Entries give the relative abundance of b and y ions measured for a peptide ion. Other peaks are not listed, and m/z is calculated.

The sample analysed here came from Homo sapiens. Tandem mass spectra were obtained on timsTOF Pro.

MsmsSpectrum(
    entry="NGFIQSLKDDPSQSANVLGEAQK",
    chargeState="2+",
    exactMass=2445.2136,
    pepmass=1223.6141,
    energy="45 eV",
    peak_mz=np.array([475.251, 645.357, 888.494, 1003.521, 1118.548, 1443.707, 1588.760]),
    abundance=np.array([5947, 4460, 4595, 8784, 8921, 5811, 10000]),
    label=["y4+", "y6+", "b8+", "b9+", "b10+", "y14+", "b15+"]
)

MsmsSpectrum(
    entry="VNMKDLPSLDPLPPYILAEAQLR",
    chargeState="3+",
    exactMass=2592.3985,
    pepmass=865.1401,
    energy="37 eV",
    peak_mz=np.array([487.299, 557.284, 605.810, 616.341, 635.861, 687.378, 692.403, 701.365, 710.879, 740.930, 798.418, 798.443, 800.462, 913.547, 947.028, 998.534, 1113.561, 1173.663, 1270.715, 1323.698]),
    abundance=np.array([2087, 3105, 3572, 3875, 10000, 1126, 1786, 1813, 2006, 4038, 1758, 1896, 2500, 1373, 2747, 1676, 1099, 247, 2666, 302]),
    label=["y4+", "b10++", "b11++", "y5+", "y11++", "y6+", "y12++", "b6+", "b13++", "y13++", "b7+", "y14++", "y7+", "y8+", "y17++", "b9+", "b10+", "y10+", "y11+", "b12+"]
)

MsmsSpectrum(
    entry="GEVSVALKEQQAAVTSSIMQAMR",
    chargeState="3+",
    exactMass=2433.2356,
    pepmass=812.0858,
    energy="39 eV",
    peak_mz=np.array([286.140, 377.197, 505.255, 543.277, 562.284, 585.312, 620.830, 636.296, 656.349, 749.380, 756.407, 784.456, 836.412, 923.444, 946.490, 982.009, 1024.491, 1031.543, 1041.557, 1075.059, 1123.560, 1124.593, 1169.616, 1194.597, 1240.653, 1311.690]),
    abundance=np.array([8584, 2301, 6196, 5044, 7876, 7524, 4778, 3628, 3806, 5308, 9468, 797, 5928, 4336, 7432, 5928, 2744, 797, 5220, 6460, 2301, 8760, 4248, 10000, 2035, 6460]),
    label=["b3+", "y3+", "y4+", "b6+", "y10++", "b11++", "b12++", "y5+", "b13++", "y6+", "b15++", "b8+", "y7+", "y8+", "y17++", "y18++", "y9+", "y19++", "b10+", "y20++", "y10+", "y21++", "b11+", "y11+", "b12+", "b13+"]
)

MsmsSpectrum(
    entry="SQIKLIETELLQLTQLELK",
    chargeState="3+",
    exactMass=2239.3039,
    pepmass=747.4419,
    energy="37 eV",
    peak_mz=np.array([457.271, 502.324, 570.361, 578.335, 630.382, 664.395, 683.445, 698.906, 731.430, 812.488, 844.514, 913.535, 972.572, 1042.578, 1085.656, 1155.662, 1198.741, 1268.746]),
    abundance=np.array([8525, 7378, 6885, 7461, 5903, 4836, 4917, 8276, 8525, 4673, 10000, 4099, 8853, 5903, 2869, 2869, 3853, 4426]),
    label=["b8++", "y4+", "b5+", "b10++", "y5+", "y11++", "b6+", "b12++", "y6+", "b7+", "y7+", "b8+", "y8+", "b9+", "y9+", "b10+", "y10+", "b11+"]
)

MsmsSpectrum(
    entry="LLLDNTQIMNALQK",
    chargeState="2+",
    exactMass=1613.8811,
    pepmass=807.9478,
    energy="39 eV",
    peak_mz=np.array([227.175, 275.171, 388.255, 455.286, 459.293, 569.329, 573.336, 670.377, 704.376, 798.436, 817.460, 911.520, 945.519, 1046.566, 1160.609, 1227.640, 1275.636, 1501.804]),
    abundance=np.array([7280, 10000, 3313, 4851, 4556, 3608, 6626, 1716, 4438, 651, 4912, 5444, 6626, 3137, 1479, 3608, 3254, 2959]),
    label=["b2+", "y2+", "y3+", "b4+", "y4+", "b5+", "y5+", "b6+", "y6+", "b7+", "y7+", "b8+", "y8+", "y9+", "y10+", "b11+", "y11+", "y13+"]
)

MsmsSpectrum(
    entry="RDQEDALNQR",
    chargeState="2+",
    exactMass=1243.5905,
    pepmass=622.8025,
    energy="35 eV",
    peak_mz=np.array([400.194, 417.220, 828.385, 942.428, 973.470, 1088.497]),
    abundance=np.array([7095, 8462, 10000, 3760, 2393, 4358]),
    label=["b3+", "y3+", "b7+", "b8+", "y8+", "y9+"]
)